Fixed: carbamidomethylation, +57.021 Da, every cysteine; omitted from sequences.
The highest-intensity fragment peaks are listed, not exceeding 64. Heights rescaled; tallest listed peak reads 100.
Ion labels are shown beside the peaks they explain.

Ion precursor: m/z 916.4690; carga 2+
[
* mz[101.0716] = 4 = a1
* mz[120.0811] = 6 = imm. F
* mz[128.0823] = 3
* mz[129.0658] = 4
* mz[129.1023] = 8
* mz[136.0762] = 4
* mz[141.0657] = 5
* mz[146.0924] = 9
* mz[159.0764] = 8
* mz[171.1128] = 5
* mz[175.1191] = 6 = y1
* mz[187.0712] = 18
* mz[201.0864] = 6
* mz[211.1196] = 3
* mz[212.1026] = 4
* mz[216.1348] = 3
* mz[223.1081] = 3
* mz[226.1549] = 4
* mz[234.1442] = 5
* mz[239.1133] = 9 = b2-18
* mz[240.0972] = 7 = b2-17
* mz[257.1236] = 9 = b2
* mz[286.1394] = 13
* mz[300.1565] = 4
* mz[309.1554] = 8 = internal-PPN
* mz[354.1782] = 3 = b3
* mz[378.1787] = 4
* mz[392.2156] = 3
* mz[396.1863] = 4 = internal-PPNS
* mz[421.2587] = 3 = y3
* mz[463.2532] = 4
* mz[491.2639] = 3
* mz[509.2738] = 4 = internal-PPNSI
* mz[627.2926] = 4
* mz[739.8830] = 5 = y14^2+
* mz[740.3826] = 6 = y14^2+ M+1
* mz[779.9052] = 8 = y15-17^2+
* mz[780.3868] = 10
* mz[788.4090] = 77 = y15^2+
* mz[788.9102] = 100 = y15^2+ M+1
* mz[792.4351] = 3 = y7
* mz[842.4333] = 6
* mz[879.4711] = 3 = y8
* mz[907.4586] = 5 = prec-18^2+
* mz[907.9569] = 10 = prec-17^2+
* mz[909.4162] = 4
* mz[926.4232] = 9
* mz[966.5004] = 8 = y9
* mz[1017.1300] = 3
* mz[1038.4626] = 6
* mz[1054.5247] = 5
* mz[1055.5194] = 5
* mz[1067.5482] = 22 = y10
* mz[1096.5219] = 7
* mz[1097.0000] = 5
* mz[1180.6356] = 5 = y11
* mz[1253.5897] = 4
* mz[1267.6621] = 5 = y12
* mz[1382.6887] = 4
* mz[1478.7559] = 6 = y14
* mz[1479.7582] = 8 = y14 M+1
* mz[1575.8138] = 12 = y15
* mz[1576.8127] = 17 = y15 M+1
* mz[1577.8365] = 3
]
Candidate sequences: {"QQPPNSITSSGNSLFVR": "very strong"}
Formula: C78H126N24O27
Precursor mass error: +0.6 ppm
Matched intensity: 64%
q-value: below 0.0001
From protein: Cubilin (Cubn, Q9JLB4)
Stretches of unproven order: P4-N5, G11-L14, F15-V16
Probably co-isolated: GEVAEMFSYEESNPKDPAAETESKEESTEASASK [z=4] - 187.0712: b2, 234.1442: y2, 286.1394: b3, 392.2156: y4, 463.2532: y5, 909.4162: y9, 1038.4626: y10, 1253.5897: y12

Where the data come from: Sample source (organism): Mus musculus. Sample details: genotype: wild type; material: kidney; extract: integral membrane fraction (carbonate-extracted); time: adult. The proteins had been digested by trypsin.